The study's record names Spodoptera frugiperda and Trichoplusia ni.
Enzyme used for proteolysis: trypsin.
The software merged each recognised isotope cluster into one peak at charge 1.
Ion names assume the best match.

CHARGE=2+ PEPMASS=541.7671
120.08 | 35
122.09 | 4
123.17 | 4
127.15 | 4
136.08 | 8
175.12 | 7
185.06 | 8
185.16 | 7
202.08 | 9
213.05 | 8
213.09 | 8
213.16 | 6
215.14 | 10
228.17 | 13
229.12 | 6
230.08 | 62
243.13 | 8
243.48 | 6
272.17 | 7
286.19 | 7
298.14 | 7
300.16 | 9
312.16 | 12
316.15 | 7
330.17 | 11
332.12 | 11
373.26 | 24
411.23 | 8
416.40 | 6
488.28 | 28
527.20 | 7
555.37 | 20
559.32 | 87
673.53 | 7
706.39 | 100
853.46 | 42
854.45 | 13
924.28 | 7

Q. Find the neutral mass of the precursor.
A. The expression (m/z − 1.00728) × 2 evaluates to 1081.520 Da.

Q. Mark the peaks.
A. 175.12 y1, 373.26 y3, 488.28 y4, 559.32 y5, 706.39 y6, 853.46 y7, 230.08 b2, 213.05 b2-NH3, 202.08 a2, 120.08 imm. F

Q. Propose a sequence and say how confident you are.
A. DNFFADVVR
Estimated probability: 99%

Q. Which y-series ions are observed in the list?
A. y1, y3, y4, y5, y6 and y7.

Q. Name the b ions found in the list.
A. b2.